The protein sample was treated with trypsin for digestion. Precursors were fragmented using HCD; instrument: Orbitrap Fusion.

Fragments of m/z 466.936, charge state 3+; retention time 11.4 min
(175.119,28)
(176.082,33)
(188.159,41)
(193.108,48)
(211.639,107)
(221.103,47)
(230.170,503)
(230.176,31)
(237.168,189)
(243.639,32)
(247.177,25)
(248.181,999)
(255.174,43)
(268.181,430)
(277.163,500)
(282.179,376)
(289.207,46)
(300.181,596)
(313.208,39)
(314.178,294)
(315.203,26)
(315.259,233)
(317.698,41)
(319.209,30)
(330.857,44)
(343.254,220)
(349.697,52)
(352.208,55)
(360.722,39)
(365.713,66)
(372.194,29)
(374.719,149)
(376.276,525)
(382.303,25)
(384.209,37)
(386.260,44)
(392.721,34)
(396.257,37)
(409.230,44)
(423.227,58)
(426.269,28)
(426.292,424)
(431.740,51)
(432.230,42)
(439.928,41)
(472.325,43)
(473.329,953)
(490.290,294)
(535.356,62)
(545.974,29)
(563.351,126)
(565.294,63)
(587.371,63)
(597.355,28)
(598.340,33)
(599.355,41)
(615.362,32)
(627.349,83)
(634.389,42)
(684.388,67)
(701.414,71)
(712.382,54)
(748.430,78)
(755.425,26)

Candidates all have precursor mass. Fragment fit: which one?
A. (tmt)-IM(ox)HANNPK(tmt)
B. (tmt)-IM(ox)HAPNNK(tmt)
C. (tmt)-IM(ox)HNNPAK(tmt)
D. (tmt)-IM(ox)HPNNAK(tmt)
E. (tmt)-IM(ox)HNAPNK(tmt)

Which one? A, (tmt)-IM(ox)HANNPK(tmt). The b and y ions that match come to 10 for A, 7 for B, 5 for C, 5 for D and 6 for E.

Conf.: 0.99
Peaks accounted for: y1 (376.276); y2 (473.329); y2++ (237.168); y3 (587.371); y4 (701.414); b1 (343.254); b2 (490.290); b3 (627.349); b3++ (314.178); b4++ (349.697); y4-NH3 (684.388); y5-NH3 (755.425); b2-CH4SO (426.292); b3-CH4SO (563.351); b4-CH4SO (634.389); b5-CH4SO (748.430); a1 (315.259); a3 (599.355); intact tag (230.170)